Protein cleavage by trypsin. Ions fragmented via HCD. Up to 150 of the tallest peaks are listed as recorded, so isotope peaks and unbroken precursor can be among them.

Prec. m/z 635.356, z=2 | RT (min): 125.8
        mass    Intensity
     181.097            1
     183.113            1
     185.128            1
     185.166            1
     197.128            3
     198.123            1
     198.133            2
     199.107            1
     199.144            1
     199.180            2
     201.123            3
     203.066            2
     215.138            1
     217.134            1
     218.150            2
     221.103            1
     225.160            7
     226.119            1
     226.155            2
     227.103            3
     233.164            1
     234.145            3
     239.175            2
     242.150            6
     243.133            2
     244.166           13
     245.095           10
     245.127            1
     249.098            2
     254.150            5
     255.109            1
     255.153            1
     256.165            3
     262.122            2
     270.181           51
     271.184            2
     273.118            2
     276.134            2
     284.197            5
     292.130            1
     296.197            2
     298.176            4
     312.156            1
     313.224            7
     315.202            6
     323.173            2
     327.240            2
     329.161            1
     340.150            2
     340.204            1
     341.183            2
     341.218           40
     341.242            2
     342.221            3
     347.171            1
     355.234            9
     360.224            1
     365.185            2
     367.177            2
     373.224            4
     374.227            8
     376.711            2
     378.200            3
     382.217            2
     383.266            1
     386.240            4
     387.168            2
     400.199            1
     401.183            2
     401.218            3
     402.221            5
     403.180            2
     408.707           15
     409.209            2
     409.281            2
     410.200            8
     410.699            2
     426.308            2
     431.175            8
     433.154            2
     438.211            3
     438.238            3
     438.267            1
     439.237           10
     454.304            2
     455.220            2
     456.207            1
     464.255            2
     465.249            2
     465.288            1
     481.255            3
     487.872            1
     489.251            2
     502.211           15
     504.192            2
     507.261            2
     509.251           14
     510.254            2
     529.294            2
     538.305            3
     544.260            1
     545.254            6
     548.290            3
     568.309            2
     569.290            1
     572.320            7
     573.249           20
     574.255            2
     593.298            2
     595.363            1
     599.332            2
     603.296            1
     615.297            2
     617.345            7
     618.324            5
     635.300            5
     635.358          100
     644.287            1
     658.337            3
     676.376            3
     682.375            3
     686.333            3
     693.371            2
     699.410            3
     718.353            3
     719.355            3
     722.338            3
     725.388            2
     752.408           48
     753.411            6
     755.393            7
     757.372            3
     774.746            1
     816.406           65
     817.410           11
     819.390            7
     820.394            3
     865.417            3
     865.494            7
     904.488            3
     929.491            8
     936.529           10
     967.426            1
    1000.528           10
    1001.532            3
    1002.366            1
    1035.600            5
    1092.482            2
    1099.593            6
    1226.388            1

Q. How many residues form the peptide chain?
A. A total of 12 residues.

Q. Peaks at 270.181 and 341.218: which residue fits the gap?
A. They sit 71.037 apart, and that matches alanine (A) (residue mass 71.037).

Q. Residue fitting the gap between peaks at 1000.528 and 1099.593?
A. Gap: 99.065 | Match: valine (V) | Residue mass: 99.068

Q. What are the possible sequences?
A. AVVAIPM(+15.99)WAAPK (prob. 0.99)

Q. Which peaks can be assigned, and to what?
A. [(226.155, "y2-18"), (244.166, "y2"), (270.181, "b3"), (271.184, "b3 M+1"), (284.197, "internal VAI"), (298.176, "y3-17"), (313.224, "a4"), (315.202, "y3"), (329.161, "internal WAA"), (341.218, "b4"), (342.221, "b4 M+1"), (376.711, "y7-64^2+"), (383.266, "internal VVAI"), (386.240, "y4"), (408.707, "y7^2+"), (409.209, "y7^2+ M+1"), (426.308, "a5"), (431.175, "internal PM(+15.99)W"), (454.304, "b5"), (465.249, "y8^2+"), (502.211, "internal PM(+15.99)WA"), (544.260, "internal IPM(+15.99)W"), (572.320, "y5"), (573.249, "internal PM(+15.99)WAA"), (574.255, "internal PM(+15.99)WAA M+1"), (635.358, "prec^2+"), (752.408, "y7-64"), (753.411, "y7-64 M+1"), (816.406, "y7"), (817.410, "y7 M+1"), (865.494, "y8-64"), (929.491, "y8"), (936.529, "y9-64"), (1000.528, "y9"), (1001.532, "y9 M+1"), (1035.600, "y10-64"), (1099.593, "y10")]